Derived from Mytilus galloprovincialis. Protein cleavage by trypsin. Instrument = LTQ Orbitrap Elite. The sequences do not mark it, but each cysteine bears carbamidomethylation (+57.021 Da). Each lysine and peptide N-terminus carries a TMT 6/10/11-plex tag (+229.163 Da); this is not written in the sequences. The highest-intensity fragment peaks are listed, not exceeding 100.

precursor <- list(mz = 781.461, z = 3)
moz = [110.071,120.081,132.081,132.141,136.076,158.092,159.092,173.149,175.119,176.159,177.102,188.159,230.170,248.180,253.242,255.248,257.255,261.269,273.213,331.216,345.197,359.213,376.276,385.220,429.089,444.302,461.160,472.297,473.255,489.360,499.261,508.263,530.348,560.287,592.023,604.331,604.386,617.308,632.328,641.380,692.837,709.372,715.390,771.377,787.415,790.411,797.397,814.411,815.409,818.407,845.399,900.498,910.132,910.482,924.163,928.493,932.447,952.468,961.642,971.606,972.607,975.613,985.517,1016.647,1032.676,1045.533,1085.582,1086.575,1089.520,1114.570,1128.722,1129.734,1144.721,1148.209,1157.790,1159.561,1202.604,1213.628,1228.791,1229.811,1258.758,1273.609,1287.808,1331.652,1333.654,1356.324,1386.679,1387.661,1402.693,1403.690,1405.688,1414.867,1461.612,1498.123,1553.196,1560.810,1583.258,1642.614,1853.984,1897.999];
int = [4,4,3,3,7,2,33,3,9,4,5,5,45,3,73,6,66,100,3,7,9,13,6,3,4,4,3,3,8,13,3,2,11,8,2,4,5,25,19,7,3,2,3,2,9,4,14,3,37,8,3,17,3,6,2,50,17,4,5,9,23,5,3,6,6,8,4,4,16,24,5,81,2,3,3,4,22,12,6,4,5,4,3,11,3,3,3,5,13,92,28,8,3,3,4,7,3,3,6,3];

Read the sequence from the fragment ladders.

Charge 3+ and m/z 781.461 put the neutral mass of the precursor at 2341.361 Da.

From the C-terminus, the y series, with water plus one proton (19.018) as its origin:
y2 489.360: +470.342 = a gap (could be K(+229.16) + L/I, in either order)
y3 604.386: +115.026 = D
y4 961.642: +357.256 = K(+229.16)
y5 1032.676: +71.034 = A
y6 1129.734: +97.058 = P
y7 1228.791: +99.057 = V
y8 1414.867: +186.076 = W
Remainder from the last y ion to MH+: 927.50 = a stretch of undetermined residues

b ladder, starting at 1.007 for a proton, read from the N-terminus:
b1 345.197: +344.190 = D with the terminal +229.16
b2 473.255: +128.058 = Q
b3 560.287: +87.032 = S
b4 617.308: +57.021 = G
b6 815.409: +198.101 = a gap (could be P + T, in either order)
b7 928.493: +113.084 = L/I
b8 1114.570: +186.077 = W
b9 1213.628: +99.058 = V

These singly charged ions give only part of the sequence: DQSG<198.101>LWVPAKD<470.342>. L is written for L/I.

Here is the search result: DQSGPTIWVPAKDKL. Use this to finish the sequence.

- PT: calculated 198.100, observed 198.101
- K[+229.1629]L: calculated 470.342, observed 470.342
Calculated mass 2341.361 Da; observed 2341.361 Da.

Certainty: very strong, 99%
Assignments:
159.09: immonium W
230.17: whole tag
345.20: b1
473.26: b2
489.36: y2
560.29: b3
604.39: y3
617.31: b4
641.38: internal PAKD
787.42: a6
797.40: b6-H2O
815.41: b6
900.50: a7
910.48: b7-H2O
928.49: b7
961.64: y4
1032.68: y5
1086.58: a8
1114.57: b8
1129.73: y6
1213.63: b9
1228.79: y7
1414.87: y8